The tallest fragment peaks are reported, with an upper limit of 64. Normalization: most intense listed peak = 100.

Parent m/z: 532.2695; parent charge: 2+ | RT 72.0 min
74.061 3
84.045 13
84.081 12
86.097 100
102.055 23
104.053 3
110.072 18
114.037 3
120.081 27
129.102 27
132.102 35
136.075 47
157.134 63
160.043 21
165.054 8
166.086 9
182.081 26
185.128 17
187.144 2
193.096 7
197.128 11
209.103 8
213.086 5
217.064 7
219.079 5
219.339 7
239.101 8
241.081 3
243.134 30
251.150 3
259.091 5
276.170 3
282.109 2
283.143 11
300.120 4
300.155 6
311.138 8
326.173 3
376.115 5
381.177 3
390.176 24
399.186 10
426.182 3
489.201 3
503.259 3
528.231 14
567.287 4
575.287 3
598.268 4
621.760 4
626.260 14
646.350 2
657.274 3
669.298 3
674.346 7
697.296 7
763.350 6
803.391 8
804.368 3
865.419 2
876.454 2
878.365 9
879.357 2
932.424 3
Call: KFPDSVEEL
Confidence: 95%
Modified residues: none
Chemical formula: C48H74N10O17
Theoretical neutral mass: 1062.5233 Da
Share of listed intensity explained: 40%
Cleavages seen: 5 of 8
Measured neutral mass: 1062.524 Da
Labelled peaks: 84.045 (immonium E-H2O); 84.081 (immonium K-NH3); 86.097 (immonium L/I); 102.055 (immonium E); 120.081 (immonium F); 132.102 (y1); 243.134 (y2-H2O); 276.170 (b2); 282.109 (int. PDS-H2O); 300.120 (int. PDS); 399.186 (int. PDSV); 528.231 (int. PDSVE); 575.287 (b5); 646.350 (a6); 657.274 (int. PDSVEE); 674.346 (b6); 803.391 (b7); 932.424 (b8)

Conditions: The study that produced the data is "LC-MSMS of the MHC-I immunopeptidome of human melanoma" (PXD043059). Taxonomy: Homo sapiens. The sample: extract: MHC class I immunoprecipitated peptides. Protease digestion: not performed. Tandem mass spectra were obtained on orbitrap.